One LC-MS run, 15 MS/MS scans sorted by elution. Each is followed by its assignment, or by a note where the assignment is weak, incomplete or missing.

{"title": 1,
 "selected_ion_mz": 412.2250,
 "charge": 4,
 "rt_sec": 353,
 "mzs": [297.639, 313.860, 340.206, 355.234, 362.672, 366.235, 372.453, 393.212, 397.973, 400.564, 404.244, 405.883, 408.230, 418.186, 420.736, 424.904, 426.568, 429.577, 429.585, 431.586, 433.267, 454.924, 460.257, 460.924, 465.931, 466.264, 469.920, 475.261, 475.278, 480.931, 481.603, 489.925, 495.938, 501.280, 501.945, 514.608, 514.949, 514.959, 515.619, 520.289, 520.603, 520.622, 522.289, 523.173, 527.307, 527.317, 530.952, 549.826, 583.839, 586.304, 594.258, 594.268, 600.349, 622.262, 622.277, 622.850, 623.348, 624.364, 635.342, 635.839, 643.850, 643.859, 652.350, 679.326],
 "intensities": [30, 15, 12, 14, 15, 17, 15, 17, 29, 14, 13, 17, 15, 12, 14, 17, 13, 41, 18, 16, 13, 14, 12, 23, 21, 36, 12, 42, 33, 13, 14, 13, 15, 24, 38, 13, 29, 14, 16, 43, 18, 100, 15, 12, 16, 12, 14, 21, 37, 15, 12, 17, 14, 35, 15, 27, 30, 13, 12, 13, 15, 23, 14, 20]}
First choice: SGRTRSAVSVREGQGV
Chance of being right: 90%
Ions assigned:
| m/z | ion |
|---|---|
| 408.23 | b8²⁺ |
| 429.58 | b12³⁺ |
| 501.28 | b10²⁺ |
| 520.29 | y15³⁺ |
| 622.85 | y12²⁺ |
| 623.35 | y12²⁺ isotope |
| 635.34 | b12-NH3²⁺ |
| 635.84 | b12-NH3²⁺ isotope |
| 643.85 | b12²⁺ |

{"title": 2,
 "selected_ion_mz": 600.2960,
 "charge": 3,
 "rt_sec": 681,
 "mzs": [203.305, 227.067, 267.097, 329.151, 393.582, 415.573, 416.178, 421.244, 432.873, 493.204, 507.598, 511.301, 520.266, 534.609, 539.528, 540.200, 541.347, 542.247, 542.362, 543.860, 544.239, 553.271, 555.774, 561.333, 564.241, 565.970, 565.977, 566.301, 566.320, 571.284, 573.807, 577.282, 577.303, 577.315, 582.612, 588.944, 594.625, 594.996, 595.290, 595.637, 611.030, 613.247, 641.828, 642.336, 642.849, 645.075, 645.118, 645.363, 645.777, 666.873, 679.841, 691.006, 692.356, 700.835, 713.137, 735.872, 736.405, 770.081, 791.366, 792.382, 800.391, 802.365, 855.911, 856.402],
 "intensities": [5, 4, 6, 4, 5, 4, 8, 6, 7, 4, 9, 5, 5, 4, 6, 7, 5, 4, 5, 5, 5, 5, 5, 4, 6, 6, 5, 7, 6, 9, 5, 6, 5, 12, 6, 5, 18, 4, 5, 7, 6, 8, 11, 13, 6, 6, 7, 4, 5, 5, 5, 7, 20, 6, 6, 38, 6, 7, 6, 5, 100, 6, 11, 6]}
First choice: AQESTEGPGTGQDRPRL
Chance of being right: 90%
Ions assigned:
| m/z | ion |
|---|---|
| 329.15 | b3 |
| 416.18 | b4 |
| 421.24 | y7²⁺ |
| 541.35 | y4 |
| 577.30 | y11²⁺ |
| 594.63 | p-NH3³⁺ |
| 641.83 | y12²⁺ |
| 692.36 | y13²⁺ |
| 735.87 | y14²⁺ |
| 800.39 | y15²⁺ |
| 855.91 | y16-NH3²⁺ |

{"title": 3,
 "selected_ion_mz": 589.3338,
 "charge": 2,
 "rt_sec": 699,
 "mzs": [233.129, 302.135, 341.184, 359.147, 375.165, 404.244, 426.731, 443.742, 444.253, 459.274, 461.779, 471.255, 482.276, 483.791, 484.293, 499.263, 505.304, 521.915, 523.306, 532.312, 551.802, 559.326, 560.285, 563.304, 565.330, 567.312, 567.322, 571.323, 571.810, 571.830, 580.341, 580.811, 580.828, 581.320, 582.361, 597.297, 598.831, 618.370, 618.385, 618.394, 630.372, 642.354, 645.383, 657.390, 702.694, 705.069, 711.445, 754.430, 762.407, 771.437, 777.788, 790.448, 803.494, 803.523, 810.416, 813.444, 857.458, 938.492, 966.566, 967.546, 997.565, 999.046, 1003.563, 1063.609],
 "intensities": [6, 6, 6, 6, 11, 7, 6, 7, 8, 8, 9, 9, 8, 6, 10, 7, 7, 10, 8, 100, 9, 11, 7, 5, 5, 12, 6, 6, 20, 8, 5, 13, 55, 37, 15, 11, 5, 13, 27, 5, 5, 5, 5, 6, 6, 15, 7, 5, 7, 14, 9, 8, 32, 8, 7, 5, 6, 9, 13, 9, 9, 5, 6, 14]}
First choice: NPYGKITGTVK
Chance of being right: 99%
Ions assigned:
| m/z | ion |
|---|---|
| 375.17 | b3 |
| 404.24 | y4 |
| 483.79 | y9²⁺ |
| 505.30 | y5 |
| 523.31 | y10-H2O²⁺ |
| 532.31 | y10²⁺ |
| 559.33 | int. PYGKI |
| 560.29 | b5 |
| 580.81 | p-NH3²⁺ |
| 618.39 | y6 |
| 803.49 | y8 |
| 966.57 | y9 |
| 1063.61 | y10 |

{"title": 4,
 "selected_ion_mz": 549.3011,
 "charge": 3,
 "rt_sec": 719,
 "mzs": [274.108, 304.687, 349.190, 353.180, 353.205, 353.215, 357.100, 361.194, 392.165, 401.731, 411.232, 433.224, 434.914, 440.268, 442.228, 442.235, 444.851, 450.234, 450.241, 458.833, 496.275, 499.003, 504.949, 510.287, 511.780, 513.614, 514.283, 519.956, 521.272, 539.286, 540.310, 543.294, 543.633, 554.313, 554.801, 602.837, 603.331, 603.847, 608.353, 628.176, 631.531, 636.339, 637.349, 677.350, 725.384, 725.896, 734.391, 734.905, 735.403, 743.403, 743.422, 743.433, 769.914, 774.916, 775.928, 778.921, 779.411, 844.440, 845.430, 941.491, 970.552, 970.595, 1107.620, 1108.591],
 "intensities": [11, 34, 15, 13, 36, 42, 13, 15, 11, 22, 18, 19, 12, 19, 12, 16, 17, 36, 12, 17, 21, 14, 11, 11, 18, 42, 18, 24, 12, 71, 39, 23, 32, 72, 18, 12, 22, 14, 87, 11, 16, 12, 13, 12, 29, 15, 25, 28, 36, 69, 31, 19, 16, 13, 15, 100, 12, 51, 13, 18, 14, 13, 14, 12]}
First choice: PVSRPAPPPAHPPPSAA
Chance of being right: 99%
Ions assigned:
| m/z | ion |
|---|---|
| 353.18 | int. PPSA |
| 353.21 | b7²⁺ |
| 401.73 | b8²⁺ |
| 440.27 | b4 |
| 442.23 | y5 |
| 450.23 | int. PPPSA |
| 521.27 | y6-H2O |
| 539.29 | y6 |
| 543.29 | p-H2O³⁺ |
| 543.63 | p-NH3³⁺ |
| 554.31 | b11²⁺ |
| 602.84 | b12²⁺ |
| 608.35 | b6 |
| 725.38 | y15²⁺ |
| 734.39 | b15-H2O²⁺ |
| 743.40 | b15²⁺ |
| 769.91 | b16-H2O²⁺ |
| 774.92 | y16²⁺ |
| 778.92 | b16²⁺ |
| 844.44 | y9 |
| 941.49 | y10 |
| 970.55 | b10 |
| 1107.62 | b11 |

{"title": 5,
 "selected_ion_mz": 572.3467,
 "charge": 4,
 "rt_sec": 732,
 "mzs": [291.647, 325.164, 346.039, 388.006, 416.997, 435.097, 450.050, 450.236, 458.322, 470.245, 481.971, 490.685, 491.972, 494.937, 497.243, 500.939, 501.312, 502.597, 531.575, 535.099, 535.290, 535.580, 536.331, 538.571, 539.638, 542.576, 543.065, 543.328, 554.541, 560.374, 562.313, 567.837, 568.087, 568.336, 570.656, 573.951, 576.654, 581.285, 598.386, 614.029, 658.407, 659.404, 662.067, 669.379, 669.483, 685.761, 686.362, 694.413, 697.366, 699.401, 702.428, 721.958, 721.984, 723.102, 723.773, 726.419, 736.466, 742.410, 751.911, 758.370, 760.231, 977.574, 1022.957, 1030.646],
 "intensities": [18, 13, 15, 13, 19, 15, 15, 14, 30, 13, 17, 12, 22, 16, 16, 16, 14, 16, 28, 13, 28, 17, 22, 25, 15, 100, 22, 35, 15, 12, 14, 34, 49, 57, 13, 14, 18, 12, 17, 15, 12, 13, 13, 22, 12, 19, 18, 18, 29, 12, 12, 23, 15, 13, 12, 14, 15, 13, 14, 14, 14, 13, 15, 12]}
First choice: RGQQQVFKGLNDKVKKKALT
Chance of being right: 90%
Ions assigned:
| m/z | ion |
|---|---|
| 325.16 | b3-NH3 |
| 458.32 | y8²⁺ |
| 470.25 | b4 |
| 560.37 | y5 |
| 567.84 | p-H2O⁴⁺ |
| 568.09 | p-NH3⁴⁺ |
| 568.34 | p-NH3⁴⁺ isotope |
| 581.29 | b5-NH3 |
| 669.38 | a6 |
| 686.36 | b12²⁺ |
| 697.37 | b6 |
| 721.96 | y13²⁺ |
| 723.10 | b19³⁺ |
| 1030.65 | y9 |

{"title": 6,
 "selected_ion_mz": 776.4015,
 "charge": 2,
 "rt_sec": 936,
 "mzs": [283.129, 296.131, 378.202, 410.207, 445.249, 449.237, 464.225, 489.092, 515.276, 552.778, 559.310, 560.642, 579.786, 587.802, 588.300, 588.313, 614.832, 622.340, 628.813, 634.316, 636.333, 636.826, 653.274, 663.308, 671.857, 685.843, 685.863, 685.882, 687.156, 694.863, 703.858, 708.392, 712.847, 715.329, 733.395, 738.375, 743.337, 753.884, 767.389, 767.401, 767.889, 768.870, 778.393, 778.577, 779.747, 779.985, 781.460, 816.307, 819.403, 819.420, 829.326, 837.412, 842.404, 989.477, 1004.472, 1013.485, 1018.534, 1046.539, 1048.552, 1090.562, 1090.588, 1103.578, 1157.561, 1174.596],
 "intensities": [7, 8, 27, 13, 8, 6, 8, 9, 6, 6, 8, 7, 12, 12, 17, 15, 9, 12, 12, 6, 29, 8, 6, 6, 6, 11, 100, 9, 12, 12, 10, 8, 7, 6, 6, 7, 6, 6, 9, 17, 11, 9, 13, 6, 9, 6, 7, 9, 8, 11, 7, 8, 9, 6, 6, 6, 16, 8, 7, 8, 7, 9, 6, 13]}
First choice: KGNYAERVGAGAPVY
Chance of being right: 99%
Ions assigned:
| m/z | ion |
|---|---|
| 378.20 | y3 |
| 410.21 | b7²⁺ |
| 445.25 | y9²⁺ |
| 449.24 | y4 |
| 587.80 | b12²⁺ |
| 588.30 | b12²⁺ isotope |
| 634.32 | y7 |
| 636.33 | b13²⁺ |
| 663.31 | b6 |
| 685.86 | b14²⁺ |
| 733.40 | y8 |
| 767.39 | p-H2O²⁺ |
| 767.89 | p-NH3²⁺ |
| 819.40 | b7 |
| 1018.53 | y10 |
| 1046.54 | b10 |
| 1157.56 | b12-NH3 |
| 1174.60 | b12 |

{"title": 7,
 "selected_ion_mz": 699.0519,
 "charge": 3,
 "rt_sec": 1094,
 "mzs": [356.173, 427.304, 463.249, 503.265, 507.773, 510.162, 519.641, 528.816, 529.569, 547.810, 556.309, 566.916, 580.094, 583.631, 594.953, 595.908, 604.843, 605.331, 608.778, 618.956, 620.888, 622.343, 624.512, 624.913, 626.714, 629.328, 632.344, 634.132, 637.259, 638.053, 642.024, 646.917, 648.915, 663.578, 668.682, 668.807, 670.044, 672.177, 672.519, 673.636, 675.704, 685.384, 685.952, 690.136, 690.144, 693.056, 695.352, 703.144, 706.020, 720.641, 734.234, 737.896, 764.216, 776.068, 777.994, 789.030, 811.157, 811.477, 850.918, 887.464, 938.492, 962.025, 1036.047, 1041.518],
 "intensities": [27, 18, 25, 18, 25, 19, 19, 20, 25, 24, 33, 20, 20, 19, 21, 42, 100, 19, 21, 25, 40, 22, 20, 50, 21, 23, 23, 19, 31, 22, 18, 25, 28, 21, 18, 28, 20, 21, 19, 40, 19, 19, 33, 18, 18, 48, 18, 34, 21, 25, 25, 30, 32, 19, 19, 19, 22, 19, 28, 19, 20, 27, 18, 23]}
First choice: ATGGNRTKTPGPGAQSALRALA
Chance of being right: 60%
Ions assigned:
| m/z | ion |
|---|---|
| 547.81 | y12-NH3²⁺ |
| 556.31 | y12²⁺ |
| 604.84 | y13²⁺ |
| 693.06 | p-H2O³⁺ |
| 811.48 | y8-H2O |
| 887.46 | b9 |
| 938.49 | b20-NH3²⁺ |
| 962.03 | y20²⁺ |

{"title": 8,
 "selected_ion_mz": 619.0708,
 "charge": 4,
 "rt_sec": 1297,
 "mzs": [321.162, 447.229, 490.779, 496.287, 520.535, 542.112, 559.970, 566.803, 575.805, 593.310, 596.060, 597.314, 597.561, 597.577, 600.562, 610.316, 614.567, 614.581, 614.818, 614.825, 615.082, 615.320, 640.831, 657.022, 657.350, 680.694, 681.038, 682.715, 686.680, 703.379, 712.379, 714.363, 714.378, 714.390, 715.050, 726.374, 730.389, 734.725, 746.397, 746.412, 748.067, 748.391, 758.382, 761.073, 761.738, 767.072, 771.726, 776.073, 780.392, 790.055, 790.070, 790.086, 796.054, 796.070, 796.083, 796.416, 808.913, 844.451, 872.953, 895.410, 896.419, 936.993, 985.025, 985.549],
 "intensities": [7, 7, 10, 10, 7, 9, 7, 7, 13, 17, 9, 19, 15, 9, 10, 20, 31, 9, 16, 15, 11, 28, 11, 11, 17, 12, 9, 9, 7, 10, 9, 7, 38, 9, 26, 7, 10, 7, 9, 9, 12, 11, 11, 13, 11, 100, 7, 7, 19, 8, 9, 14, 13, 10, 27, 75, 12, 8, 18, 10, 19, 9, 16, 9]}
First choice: SSGTTAPKKTSFGSLKDEDRIFT
Chance of being right: 90%
Ions assigned:
| m/z | ion |
|---|---|
| 597.31 | b12²⁺ |
| 614.57 | p-H2O⁴⁺ |
| 614.82 | p-NH3⁴⁺ |
| 640.83 | y11²⁺ |
| 657.02 | y17³⁺ |
| 657.35 | y17³⁺ isotope |
| 680.69 | y18³⁺ |
| 714.36 | y12²⁺ |
| 714.38 | y19³⁺ |
| 748.07 | y20³⁺ |
| 767.07 | y21³⁺ |
| 780.39 | y6 |
| 796.08 | y22³⁺ |
| 796.42 | y22³⁺ isotope |
| 895.41 | y7 |
| 985.03 | y17²⁺ |

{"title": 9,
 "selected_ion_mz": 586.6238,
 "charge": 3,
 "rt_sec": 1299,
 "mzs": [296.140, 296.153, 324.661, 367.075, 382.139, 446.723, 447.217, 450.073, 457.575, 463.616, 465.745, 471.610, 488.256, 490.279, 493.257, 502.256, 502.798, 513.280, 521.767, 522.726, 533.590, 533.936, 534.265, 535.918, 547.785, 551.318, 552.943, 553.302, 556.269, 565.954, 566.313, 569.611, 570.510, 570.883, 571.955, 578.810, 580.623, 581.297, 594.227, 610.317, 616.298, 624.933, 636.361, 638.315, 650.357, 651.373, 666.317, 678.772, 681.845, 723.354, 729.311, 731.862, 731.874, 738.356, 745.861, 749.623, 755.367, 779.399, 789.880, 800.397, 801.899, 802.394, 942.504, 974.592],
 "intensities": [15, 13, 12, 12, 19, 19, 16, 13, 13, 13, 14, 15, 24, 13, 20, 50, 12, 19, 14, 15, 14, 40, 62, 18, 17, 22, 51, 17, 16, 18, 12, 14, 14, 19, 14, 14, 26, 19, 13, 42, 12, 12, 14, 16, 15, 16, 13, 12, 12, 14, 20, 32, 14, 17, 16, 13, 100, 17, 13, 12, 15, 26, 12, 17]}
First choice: TGHEDKVVHGWWGIH
Chance of being right: 90%
Ions assigned:
| m/z | ion |
|---|---|
| 296.14 | b3 |
| 382.14 | int. HED |
| 446.72 | y7²⁺ |
| 493.26 | b9-H2O²⁺ |
| 502.26 | b9²⁺ |
| 521.77 | b10-H2O²⁺ |
| 533.94 | y13³⁺ |
| 552.94 | y14³⁺ |
| 580.62 | p-H2O³⁺ |
| 723.35 | y12-NH3²⁺ |
| 731.86 | y12²⁺ |
| 755.37 | y6 |
| 800.40 | y13²⁺ |
| 801.90 | b14²⁺ |
| 802.39 | b14²⁺ isotope |

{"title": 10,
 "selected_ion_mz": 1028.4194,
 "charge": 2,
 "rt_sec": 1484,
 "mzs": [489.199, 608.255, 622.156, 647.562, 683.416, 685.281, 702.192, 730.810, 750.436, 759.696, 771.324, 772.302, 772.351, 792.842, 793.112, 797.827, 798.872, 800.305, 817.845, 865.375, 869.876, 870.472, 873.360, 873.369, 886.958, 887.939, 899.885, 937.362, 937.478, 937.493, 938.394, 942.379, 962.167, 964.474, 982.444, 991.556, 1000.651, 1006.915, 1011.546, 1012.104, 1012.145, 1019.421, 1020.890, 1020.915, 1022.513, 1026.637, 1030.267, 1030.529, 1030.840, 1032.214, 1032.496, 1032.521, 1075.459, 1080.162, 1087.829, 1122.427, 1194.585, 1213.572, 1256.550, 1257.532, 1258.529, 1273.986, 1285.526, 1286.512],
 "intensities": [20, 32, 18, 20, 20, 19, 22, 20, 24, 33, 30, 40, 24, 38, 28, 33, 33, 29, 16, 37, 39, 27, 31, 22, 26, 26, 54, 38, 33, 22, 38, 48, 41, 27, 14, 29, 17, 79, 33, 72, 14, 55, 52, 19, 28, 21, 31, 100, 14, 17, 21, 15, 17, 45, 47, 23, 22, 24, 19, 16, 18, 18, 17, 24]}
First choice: TASYFDDHPNHPFTDEY
Chance of being right: 90%
Ions assigned:
| m/z | ion |
|---|---|
| 685.28 | b6 |
| 771.32 | y6 |
| 800.31 | b7 |
| 873.36 | b15²⁺ |
| 937.36 | b8 |
| 942.38 | y15²⁺ |
| 1019.42 | p-H2O²⁺ |
| 1256.55 | y10 |
| 1257.53 | a11 |
| 1258.53 | a11 isotope |
| 1285.53 | b11 |

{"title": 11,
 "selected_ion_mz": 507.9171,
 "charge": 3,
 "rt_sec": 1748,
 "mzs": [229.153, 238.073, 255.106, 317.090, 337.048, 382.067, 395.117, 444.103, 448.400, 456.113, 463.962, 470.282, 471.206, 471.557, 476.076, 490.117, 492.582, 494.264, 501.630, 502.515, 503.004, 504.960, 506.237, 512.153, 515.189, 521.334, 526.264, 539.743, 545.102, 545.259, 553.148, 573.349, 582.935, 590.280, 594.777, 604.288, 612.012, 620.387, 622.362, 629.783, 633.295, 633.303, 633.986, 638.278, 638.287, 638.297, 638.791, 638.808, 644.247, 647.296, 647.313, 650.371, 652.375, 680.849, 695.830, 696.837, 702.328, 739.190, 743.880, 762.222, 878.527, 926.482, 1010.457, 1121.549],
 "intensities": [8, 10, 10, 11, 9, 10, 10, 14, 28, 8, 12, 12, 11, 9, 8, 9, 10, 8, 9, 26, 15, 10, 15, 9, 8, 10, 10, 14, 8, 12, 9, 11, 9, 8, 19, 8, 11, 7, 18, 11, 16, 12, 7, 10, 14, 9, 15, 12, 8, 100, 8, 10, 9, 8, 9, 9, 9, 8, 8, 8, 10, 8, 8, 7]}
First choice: DHDFEPLRPGEPI
Chance of being right: 90%
Ions assigned:
| m/z | ion |
|---|---|
| 229.15 | y2 |
| 494.26 | y5-H2O |
| 515.19 | b4 |
| 545.26 | b9-H2O²⁺ |
| 638.29 | b11-H2O²⁺ |
| 638.79 | b11-NH3²⁺ |
| 647.30 | b11²⁺ |
| 650.37 | y6-H2O |
| 695.83 | b12²⁺ |
| 878.53 | y8 |
| 1010.46 | b8 |

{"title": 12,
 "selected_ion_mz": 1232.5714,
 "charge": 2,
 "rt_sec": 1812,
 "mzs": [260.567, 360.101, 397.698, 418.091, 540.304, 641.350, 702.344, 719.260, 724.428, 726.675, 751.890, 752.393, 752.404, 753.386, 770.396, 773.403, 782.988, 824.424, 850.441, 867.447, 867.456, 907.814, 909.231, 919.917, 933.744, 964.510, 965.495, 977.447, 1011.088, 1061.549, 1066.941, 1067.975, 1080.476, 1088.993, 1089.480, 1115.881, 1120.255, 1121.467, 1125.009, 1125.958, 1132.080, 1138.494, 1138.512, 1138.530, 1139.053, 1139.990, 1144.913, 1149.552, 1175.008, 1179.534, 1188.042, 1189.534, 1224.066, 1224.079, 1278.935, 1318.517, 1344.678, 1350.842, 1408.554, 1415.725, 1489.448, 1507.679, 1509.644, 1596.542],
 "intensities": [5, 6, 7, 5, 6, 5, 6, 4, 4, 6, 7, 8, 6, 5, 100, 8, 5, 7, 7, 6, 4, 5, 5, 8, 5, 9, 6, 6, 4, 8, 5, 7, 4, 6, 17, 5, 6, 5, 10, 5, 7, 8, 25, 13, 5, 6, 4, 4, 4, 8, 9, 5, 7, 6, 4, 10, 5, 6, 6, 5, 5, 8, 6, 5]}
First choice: PLVTEETPPPPGEAGSEEDDEVVA
Chance of being right: 90%
Ions assigned:
| m/z | ion |
|---|---|
| 540.30 | b5 |
| 752.39 | b7-H2O |
| 770.40 | b7 |
| 867.45 | b8 |
| 964.51 | b9 |
| 1061.55 | b10 |
| 1224.07 | p-NH3²⁺ |
| 1344.68 | b13 |
| 1415.73 | b14 |

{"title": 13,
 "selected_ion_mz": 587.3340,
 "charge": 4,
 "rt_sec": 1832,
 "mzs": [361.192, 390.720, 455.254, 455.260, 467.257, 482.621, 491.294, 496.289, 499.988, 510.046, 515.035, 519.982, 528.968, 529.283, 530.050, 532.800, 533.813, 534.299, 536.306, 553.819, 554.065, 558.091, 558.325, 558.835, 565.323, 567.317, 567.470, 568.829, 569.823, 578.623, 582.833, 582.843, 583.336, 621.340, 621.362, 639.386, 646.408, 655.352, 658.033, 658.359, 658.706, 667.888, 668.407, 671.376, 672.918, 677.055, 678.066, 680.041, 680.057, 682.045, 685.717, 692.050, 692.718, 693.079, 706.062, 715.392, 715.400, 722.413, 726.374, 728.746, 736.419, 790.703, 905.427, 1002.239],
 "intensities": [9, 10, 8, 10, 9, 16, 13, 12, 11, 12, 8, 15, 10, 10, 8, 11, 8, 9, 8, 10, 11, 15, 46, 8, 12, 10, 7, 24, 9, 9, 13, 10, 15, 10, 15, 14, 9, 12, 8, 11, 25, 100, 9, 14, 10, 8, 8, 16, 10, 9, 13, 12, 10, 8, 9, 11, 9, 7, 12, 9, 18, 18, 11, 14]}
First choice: [Acetyl]-AGRRVNVNVGVLGHIDSGKTALA
Chance of being right: 90%
Ions assigned:
| m/z | ion |
|---|---|
| 455.25 | b8²⁺ |
| 528.97 | b15³⁺ |
| 565.32 | b5-NH3 |
| 567.32 | b16³⁺ |
| 582.83 | b11²⁺ |
| 583.34 | b11²⁺ isotope |
| 658.03 | b19³⁺ |
| 667.89 | b13²⁺ |
| 715.39 | b21³⁺ |
| 736.42 | b14²⁺ |

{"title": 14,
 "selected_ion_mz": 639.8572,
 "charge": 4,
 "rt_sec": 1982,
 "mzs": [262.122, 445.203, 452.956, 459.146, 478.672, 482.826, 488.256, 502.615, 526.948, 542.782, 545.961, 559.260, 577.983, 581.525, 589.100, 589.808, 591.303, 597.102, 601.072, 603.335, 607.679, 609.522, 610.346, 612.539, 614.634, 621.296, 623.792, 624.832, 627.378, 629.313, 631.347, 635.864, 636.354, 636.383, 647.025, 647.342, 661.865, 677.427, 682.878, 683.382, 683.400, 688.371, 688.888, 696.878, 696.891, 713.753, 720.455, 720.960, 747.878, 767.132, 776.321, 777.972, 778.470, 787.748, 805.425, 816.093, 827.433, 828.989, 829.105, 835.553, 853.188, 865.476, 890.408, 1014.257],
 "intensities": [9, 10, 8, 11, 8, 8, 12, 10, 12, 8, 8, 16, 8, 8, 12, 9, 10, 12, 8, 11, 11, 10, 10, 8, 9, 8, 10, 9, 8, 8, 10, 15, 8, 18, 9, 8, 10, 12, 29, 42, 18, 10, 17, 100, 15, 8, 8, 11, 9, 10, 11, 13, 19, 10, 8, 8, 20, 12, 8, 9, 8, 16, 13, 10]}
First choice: [Gln->pyro-Glu]-QFGGHHELIDYVITKGKVIYKK
Chance of being right: 60%
Ions assigned:
| m/z | ion |
|---|---|
| 445.20 | b8²⁺ |
| 559.26 | b10²⁺ |
| 720.46 | y12²⁺ |
| 720.96 | y12²⁺ isotope |
| 776.32 | b7 |
| 777.97 | y13²⁺ |
| 778.47 | y13²⁺ isotope |
| 835.55 | y7 |

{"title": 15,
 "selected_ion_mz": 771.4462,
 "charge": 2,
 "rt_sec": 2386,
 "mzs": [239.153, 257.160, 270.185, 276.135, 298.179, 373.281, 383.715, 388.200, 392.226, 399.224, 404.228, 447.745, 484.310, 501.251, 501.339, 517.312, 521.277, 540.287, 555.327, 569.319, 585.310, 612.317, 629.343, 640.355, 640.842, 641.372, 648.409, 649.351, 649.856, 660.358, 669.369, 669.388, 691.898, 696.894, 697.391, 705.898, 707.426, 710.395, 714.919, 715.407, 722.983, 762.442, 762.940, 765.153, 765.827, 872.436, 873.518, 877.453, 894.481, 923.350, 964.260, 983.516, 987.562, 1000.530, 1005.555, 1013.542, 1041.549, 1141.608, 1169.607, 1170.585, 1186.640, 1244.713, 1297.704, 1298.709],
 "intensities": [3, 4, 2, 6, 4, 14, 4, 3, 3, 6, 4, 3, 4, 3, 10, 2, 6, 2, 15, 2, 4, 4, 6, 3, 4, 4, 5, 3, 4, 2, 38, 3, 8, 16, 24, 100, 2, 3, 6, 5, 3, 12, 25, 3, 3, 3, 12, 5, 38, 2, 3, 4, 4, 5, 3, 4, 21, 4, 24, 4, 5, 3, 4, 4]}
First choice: [Acetyl]-AALTRNPQFQKLL
Chance of being right: 99%
Ions assigned:
| m/z | ion |
|---|---|
| 257.16 | int. QK |
| 270.19 | a3 |
| 276.14 | int. QF |
| 298.18 | b3 |
| 373.28 | y3 |
| 383.72 | b7²⁺ |
| 399.22 | b4 |
| 404.23 | int. FQK |
| 447.75 | b8²⁺ |
| 484.31 | y4-NH3 |
| 501.34 | y4 |
| 517.31 | int. FQKL |
| 521.28 | b9²⁺ |
| 555.33 | b5 |
| 585.31 | b10²⁺ |
| 629.34 | int. PQFQK |
| 640.36 | b11-H2O²⁺ |
| 640.84 | b11-NH3²⁺ |
| 641.37 | a6 |
| 648.41 | y5 |
| 649.35 | b11²⁺ |
| 649.86 | b11²⁺ isotope |
| 669.37 | b6 |
| 696.89 | b12-H2O²⁺ |
| 697.39 | b12-NH3²⁺ |
| 705.90 | b12²⁺ |
| 714.92 | y12²⁺ |
| 762.44 | p-H2O²⁺ |
| 873.52 | y7 |
| 877.45 | b8-NH3 |
| 894.48 | b8 |
| 987.56 | y8 |
| 1041.55 | b9 |
| 1141.61 | a10 |
| 1169.61 | b10 |
| 1244.71 | y10 |
| 1297.70 | b11 |
| 1298.71 | b11 isotope |

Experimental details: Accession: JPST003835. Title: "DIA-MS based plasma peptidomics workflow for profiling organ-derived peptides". Taxonomy: Mus musculus. Recorded for this sample: material: liver; extract: endogenous peptide extract. Take into account that no protease digestion was applied to these peptides. The peptides were measured on timsTOF HT.